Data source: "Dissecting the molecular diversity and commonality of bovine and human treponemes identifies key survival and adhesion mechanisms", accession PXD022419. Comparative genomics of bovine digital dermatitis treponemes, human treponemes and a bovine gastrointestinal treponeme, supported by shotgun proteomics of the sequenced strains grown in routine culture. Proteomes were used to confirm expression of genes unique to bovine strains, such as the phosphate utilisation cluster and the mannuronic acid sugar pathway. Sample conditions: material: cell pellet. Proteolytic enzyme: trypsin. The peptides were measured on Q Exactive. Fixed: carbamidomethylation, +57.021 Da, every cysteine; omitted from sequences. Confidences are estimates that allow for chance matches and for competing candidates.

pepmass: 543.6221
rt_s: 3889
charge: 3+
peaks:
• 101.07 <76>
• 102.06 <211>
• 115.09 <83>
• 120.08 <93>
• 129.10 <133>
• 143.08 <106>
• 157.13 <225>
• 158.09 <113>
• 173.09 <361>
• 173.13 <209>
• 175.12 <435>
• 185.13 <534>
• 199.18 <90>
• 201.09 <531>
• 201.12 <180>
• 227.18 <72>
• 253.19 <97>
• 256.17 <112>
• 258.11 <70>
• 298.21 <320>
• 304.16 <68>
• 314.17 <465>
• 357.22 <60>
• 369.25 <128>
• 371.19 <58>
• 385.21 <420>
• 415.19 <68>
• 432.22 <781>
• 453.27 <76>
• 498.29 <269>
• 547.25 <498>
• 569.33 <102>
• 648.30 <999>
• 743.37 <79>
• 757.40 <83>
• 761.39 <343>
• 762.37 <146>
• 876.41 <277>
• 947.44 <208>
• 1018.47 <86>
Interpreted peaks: 175.12 = y1 +R; 304.16 = y2 +E; 432.22 = y3 +Q; 547.25 = y4 +D; 648.30 = y5 +T; 761.39 = y6 +L; 876.41 = y7 +D; 947.44 = y8 +A; 1018.47 = y9 +A; 201.09 = b2 +AE; 314.17 = b3 +I; 385.21 = b4 +A; 498.29 = b5 +L; 158.09 = y1-NH3; 415.19 = y3-NH3; 743.37 = y6-H2O; 173.09 = a2; 357.22 = a4; 115.09 = AA-CO internal; 143.08 = AA internal; 157.13 = IA-CO internal; 185.13 = IA internal; 199.18 = LL-CO internal; 227.18 = LL internal; 256.17 = LAA internal; 258.11 = QE internal; 298.21 = IAL internal; 369.25 = ALLA internal; 371.19 = LAAD internal; 101.07 = Q immonium; 102.06 = E immonium
Best match: AEIALLAADLTDQER
Confidence: confident
Modified residues: none | Molecular formula: C69H117N19O26 | Precursor error: +1.7 ppm | Cleavages seen: 13 of 14 | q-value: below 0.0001 | Order not fixed by the main ion series: A1-E2